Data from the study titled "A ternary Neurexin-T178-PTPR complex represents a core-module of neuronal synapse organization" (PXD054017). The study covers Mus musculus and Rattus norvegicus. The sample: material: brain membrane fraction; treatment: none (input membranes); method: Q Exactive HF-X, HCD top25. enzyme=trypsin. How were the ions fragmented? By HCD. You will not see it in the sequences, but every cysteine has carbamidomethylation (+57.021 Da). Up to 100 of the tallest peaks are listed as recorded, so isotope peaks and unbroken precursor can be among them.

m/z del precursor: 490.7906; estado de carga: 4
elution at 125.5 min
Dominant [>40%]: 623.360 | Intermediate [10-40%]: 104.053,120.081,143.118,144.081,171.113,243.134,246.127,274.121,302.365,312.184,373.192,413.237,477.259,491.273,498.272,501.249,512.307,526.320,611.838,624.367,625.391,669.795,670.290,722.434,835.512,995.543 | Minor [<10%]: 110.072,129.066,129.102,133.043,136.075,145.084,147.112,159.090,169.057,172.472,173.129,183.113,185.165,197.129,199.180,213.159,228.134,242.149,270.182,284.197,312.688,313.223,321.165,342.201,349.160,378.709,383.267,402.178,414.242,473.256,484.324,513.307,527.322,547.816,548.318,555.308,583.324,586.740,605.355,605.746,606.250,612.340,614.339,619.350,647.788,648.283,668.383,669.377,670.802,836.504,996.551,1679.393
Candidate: VAVLEILGAVCLVPGGHKK [0.99]
Calculated monoisotopic mass: 1959.1339 Da
Precursor error: -0.3 ppm
Intensity explained: 65%
Neutral mass: 1959.133 Da
Residues whose order the peaks leave open: V1-A2, P14-K18
Labelled peaks: y(1) (147.112), y(6) (623.360), y(6) 2+ (312.184), y(7) (722.434), y(8) (835.512), y(9) (995.543), y(9) 2+ (498.272), y(10) 2+ (547.816), y(11) 2+ (583.324), y(12) 2+ (611.838), y(13) 2+ (668.383), b(2) (171.113), b(3) (270.182), b(4) (383.267), b(5) (512.307), b(6) (625.391), b(18) 3+ (605.355), y(1)-H2O (129.102), a(2) (143.118), internal-GA (129.066), internal-VL-CO (185.165), internal-VP (197.129), internal-VL (213.159), internal-GAV (228.134), internal-LGA (242.149), internal-LE (243.134), internal-CL-CO (246.127), internal-CL (274.121), internal-AVL (284.197), internal-VLE (342.201), internal-PGGH (349.160), internal-VCL (373.192), internal-AVLE (413.237), internal-PGGHK (477.259), immonium H (110.072), immonium C(cam) (133.043), y(6) 2+ M+1 (312.688), internal-AVLE M+1 (414.242), b(5) M+1 (513.307), y(10) 2+ M+1 (548.318), y(12) 2+ M+1 (612.340), y(6) M+1 (624.367), y(8) M+1 (836.504), y(9) M+1 (996.551)